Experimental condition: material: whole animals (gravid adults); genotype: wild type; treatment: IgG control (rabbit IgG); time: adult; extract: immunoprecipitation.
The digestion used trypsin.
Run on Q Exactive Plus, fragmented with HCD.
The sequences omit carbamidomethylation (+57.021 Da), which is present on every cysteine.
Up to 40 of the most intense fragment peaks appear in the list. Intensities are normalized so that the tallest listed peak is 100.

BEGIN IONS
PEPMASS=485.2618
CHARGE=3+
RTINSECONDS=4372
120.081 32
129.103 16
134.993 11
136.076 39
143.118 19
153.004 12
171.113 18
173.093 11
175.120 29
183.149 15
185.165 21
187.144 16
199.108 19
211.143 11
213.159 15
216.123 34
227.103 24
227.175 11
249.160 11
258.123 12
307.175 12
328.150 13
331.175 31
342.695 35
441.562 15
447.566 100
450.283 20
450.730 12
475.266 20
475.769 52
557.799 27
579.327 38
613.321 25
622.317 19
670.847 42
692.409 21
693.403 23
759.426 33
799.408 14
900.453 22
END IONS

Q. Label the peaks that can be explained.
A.
120.081: immonium F
136.076: immonium Y
175.120: y1
183.149: a2
211.143: b2
307.175: y4 2+
328.150: internal PET
342.695: y5 2+
447.566: y11 3+
450.283: y3
450.730: y7 2+
557.799: y9 2+
613.321: y10-H2O 2+
622.317: y10 2+
670.847: y11 2+
799.408: y6
900.453: y7

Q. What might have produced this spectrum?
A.
1. LPETLTDAYFKR: confident